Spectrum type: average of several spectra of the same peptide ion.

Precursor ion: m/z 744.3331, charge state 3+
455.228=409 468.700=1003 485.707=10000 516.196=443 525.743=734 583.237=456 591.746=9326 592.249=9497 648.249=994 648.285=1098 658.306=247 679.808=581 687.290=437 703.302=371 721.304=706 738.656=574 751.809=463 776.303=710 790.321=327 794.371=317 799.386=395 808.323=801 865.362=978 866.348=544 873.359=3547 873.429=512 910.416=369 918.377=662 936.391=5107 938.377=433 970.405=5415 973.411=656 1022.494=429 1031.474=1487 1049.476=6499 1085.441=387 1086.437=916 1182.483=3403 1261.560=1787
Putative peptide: YSTSGGPASGALPDPPQDQDDR
Match confidence: 90%
Calculated monoisotopic mass: 2229.9774 Da | Explained intensity: 88%
Assigned peaks: y5 at 648.249; y6 +Q at 776.303; y7 +P at 873.359; y8 +P at 970.405; y8^2 at 485.707; y9 +D at 1085.441; y10 +P at 1182.483; y10^2 at 591.746; y11^2 +L at 648.285; b8 at 721.304; b9 +S at 808.323; b10 +G at 865.362; b11 +A at 936.391; b12 +L at 1049.476; b14 +PD at 1261.560; y4-NH3 at 516.196; y10-NH3^2 at 583.237; b8-H2O at 703.302; b9-H2O at 790.321; b11-H2O at 918.377; b12-H2O at 1031.474; precursor-NH3^3 at 738.656; y10^2 13C at 592.249

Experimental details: The analysed material came from Zea mays. Spectra were acquired by CID fragmentation.